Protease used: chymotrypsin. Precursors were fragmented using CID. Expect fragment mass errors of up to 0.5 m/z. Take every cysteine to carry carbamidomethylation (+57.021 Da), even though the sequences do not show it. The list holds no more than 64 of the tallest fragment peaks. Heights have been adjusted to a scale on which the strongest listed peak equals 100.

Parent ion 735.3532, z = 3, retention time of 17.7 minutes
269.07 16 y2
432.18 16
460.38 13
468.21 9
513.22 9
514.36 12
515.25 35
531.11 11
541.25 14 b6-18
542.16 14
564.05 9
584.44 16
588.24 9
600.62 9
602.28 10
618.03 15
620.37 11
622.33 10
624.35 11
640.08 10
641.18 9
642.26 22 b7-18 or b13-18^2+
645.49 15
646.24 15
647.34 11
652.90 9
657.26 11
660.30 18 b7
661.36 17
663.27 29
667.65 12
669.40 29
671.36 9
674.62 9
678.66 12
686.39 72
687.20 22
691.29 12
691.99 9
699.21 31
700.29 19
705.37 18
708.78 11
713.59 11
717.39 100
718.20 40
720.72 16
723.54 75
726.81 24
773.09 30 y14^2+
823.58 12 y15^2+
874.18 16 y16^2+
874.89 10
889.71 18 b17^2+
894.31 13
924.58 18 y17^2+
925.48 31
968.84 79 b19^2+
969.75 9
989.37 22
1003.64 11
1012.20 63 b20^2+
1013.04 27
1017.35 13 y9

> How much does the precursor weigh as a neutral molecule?
The value is 2203.038 Da, the product of (m/z − 1.00728) and 3.

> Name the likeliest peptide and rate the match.
AGVETTTPSKQSNNKYAASSY (confidence 99%)